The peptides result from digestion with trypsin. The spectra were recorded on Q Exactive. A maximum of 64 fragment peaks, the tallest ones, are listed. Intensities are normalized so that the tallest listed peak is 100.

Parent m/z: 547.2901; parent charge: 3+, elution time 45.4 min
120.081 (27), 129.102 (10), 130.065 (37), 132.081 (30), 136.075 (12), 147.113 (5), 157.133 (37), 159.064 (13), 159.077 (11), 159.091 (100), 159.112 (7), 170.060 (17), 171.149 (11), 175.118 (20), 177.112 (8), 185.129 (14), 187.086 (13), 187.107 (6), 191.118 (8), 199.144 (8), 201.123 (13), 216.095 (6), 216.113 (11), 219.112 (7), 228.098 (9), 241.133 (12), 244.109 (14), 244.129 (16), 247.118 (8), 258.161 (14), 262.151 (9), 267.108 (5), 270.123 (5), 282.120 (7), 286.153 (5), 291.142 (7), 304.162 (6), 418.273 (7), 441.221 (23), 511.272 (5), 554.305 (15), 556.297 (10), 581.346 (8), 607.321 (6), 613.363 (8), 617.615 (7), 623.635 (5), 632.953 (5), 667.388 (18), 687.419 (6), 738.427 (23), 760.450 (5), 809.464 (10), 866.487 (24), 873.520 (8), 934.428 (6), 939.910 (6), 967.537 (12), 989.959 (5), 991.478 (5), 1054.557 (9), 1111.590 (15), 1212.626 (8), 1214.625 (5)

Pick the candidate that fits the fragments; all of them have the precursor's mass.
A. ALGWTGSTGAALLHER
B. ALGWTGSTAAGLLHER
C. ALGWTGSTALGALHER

ALGWTGSTGAALLHER, choice A.

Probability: 99%
What each peak is: 157.133 [a(2)]; 159.077 [internal TG]; 159.091 [Imm-W]; 175.118 [y(1)]; 185.129 [b(2)]; 216.113 [internal GW-CO]; 244.109 [internal GW]; 267.108 [internal HE]; 286.153 [y(2)-H2O]; 304.162 [y(2)]; 441.221 [y(3)]; 511.272 [b(5)-H2O]; 554.305 [y(4)]; 556.297 [y(11)(2+)]; 667.388 [y(5)]; 738.427 [y(6)]; 809.464 [y(7)]; 866.487 [y(8)]; 967.537 [y(9)]; 1054.557 [y(10)]; 1111.590 [y(11)]; 1212.626 [y(12)]